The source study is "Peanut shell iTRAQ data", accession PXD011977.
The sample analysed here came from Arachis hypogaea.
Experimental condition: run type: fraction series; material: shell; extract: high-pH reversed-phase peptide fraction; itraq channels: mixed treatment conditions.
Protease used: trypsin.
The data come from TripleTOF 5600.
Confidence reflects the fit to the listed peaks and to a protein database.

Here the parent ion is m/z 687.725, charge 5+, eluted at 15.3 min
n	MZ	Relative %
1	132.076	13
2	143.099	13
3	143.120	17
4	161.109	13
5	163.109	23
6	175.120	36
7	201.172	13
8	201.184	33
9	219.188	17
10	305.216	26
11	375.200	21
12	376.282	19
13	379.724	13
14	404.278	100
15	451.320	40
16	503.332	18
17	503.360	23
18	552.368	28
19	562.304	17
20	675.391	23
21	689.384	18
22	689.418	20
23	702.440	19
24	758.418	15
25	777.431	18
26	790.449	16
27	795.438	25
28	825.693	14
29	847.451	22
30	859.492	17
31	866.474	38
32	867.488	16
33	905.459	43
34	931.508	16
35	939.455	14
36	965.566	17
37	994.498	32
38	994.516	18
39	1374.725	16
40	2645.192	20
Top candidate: (+304.21)-VVGETGLNQENTEYDRDRDSYTNVAER
Assignment confidence: 0.90
Runners-up: nothing close
Modifications: an iTRAQ 8-plex tag on the N-terminus
Elemental formula: C135[13C]7H224N43[15N]O55
Calculated mass: 3433.6289 Da
Matched intensity: 31%
Cleavages seen: 7 of 26
Order not shown by the fragments: V2-E4, G6-L7, N8-D19, S20-V24, A25-E26
Identified fragments: y1 (175.12), whole tag (305.22), y3 (375.20), a1 (376.28), b1 (404.28), b4 (689.42), b5 (790.45), y20^3+ (825.69), y8 (939.46), y22 (2645.19)